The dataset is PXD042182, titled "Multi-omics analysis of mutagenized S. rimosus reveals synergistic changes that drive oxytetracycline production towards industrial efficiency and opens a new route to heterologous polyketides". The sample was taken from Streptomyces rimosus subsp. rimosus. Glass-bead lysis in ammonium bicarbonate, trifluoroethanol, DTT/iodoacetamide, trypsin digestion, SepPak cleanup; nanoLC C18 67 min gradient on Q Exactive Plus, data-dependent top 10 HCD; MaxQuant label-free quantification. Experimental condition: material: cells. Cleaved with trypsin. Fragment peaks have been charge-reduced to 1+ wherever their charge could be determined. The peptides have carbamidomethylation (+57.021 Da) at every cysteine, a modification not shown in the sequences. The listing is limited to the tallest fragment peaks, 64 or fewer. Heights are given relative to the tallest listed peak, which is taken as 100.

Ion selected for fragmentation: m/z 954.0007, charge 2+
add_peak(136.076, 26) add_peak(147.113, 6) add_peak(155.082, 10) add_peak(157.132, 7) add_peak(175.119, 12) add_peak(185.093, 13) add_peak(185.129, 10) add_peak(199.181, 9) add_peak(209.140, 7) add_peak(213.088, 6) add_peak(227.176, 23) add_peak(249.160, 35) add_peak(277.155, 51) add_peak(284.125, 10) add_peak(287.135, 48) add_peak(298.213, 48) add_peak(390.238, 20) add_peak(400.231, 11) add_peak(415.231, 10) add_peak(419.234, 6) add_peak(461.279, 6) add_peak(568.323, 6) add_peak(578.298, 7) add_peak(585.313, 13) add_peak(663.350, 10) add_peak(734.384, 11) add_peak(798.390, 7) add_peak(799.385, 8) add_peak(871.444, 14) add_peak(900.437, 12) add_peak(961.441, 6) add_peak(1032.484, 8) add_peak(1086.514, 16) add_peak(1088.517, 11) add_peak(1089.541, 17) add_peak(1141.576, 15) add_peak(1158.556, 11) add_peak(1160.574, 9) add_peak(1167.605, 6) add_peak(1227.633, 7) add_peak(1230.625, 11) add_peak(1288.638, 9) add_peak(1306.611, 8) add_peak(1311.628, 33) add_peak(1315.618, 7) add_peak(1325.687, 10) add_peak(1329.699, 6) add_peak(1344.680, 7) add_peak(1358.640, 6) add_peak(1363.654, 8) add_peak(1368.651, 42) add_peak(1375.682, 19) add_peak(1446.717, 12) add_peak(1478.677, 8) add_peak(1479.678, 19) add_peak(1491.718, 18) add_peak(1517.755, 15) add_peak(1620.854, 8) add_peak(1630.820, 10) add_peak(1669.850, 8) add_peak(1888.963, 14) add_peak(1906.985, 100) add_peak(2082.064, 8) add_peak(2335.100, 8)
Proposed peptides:
* LLAIQGPGAWTCAGGHLGK (99%)
PTMs: only the fixed ones
Chemical formula: C85H135N25O23S
Calculated mass: 1905.9883 Da
Precursor error: -0.8 ppm
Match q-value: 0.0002
From protein: Resuscitation-promoting factor RpfA (rpfA, A0ABY3Z5B2)
Position in protein: 102-120
Taxon: Streptomyces rimosus
Precursor neutral mass: 1905.987 Da
Residues the ladder does not order: I4-Q5, P7-A9, C12-A13, G14-G18
Peaks accounted for:
- y(1), 147.113
- a(2), 199.181
- b(2), 227.176
- b(3), 298.213
- y(6), 568.323
- y(8), 799.385
- y(9), 900.437
- y(10), 1086.514
- y(13), 1311.628
- y(14), 1368.651
- y(15)-NH3, 1479.678